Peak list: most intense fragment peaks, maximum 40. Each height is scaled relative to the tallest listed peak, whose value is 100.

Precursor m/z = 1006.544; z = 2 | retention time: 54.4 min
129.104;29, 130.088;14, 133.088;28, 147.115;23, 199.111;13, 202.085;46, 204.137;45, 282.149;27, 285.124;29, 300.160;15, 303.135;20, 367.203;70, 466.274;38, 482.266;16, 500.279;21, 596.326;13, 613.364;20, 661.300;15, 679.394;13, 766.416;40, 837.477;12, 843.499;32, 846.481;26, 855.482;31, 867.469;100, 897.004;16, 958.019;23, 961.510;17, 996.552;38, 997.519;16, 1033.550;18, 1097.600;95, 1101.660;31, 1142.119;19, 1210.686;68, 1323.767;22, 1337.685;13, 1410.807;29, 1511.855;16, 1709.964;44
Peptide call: no reliable match

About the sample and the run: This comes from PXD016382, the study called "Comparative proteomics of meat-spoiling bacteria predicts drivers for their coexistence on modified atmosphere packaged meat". The sample was digested using trypsin. Recorded with HCD fragmentation (instrument: Q Exactive HF-X).